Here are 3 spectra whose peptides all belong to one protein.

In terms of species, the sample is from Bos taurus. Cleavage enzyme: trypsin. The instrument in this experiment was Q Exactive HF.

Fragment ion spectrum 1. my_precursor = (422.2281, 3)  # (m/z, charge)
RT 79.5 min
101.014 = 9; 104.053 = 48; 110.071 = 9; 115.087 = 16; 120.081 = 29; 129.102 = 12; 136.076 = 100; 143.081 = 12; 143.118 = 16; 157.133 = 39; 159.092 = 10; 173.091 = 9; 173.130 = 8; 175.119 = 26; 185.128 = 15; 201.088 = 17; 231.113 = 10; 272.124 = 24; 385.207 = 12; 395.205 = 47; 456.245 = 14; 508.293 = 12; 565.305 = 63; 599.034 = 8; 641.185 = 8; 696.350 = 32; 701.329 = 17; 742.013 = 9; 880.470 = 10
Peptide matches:
1. ALAEALMGLGYR, confident
Fragment assignments: imm. M = 104.053, imm. Y = 136.076, a2+ = 157.133, AE-CO internal = 173.091, y1+ = 175.119, b2+ = 185.128, AE internal = 201.088, AEA internal = 272.124, b4+ = 385.207, y3+ = 395.205, b5+ = 456.245, y5+ = 565.305, y6+ = 696.350, y8+ = 880.470

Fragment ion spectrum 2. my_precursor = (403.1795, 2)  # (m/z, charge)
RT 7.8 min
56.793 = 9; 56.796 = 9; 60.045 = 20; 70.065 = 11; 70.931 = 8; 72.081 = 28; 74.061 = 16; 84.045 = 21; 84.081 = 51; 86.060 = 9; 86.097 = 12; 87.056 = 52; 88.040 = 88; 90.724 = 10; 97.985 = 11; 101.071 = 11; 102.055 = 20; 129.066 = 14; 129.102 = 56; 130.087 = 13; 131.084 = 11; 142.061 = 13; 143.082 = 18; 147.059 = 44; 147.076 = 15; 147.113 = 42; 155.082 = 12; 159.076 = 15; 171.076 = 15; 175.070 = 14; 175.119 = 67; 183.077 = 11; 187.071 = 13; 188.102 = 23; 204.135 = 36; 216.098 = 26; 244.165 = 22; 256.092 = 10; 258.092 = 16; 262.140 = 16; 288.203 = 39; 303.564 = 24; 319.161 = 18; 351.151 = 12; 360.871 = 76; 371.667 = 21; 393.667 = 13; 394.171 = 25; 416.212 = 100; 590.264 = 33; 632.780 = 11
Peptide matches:
1. NTC[Propionamide]PGDK, fairly confident
Fragment assignments: imm. P = 70.065, imm. T = 74.061, imm. K-NH3 = 84.081, a1+ = 87.056, imm. D = 88.040, y1-H2O+ = 129.102, y1-NH3+ = 130.087, y1+ = 147.113, a2+ = 188.102, b2+ = 216.098, y2+ = 262.140, y3+ = 319.161, p-H2O++ = 394.171, y4+ = 416.212, y5+ = 590.264

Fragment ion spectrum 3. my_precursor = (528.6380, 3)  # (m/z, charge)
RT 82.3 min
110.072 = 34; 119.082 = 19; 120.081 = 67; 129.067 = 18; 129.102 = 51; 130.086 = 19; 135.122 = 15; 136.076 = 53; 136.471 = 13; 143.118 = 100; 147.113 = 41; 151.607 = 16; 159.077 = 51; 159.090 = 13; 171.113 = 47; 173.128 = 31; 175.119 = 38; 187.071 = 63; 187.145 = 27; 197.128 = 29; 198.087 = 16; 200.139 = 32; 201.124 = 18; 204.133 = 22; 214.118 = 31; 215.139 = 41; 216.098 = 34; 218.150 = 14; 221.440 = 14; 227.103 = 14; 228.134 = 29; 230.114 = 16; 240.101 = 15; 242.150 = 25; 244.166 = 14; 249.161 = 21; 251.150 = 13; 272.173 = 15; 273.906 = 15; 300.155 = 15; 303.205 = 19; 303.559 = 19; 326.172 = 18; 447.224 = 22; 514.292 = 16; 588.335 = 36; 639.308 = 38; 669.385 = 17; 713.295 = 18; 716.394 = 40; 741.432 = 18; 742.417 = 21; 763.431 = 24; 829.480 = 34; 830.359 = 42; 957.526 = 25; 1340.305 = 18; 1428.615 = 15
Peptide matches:
1. GIELTLQIQDAVGVK, confident
Fragment assignments: y1-H2O+ = 129.102, y1-NH3+ = 130.086, a2+ = 143.118, y1+ = 147.113, b2+ = 171.113, AVG internal = 228.134, b3+ = 300.155, y3+ = 303.205, b5+ = 514.292, y6+ = 588.335, y7+ = 716.394, y8+ = 829.480, y9+ = 957.526

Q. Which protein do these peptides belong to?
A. Serine hydroxymethyltransferase, cytosolic (SHMT1, Q5E9P9).

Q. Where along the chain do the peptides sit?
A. ALAEALMGLGYR (337-348), NTCPGDK (387-393), GIELTLQIQDAVGVK (428-442).

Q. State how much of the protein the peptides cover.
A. They cover 34 of 484 residues (7%).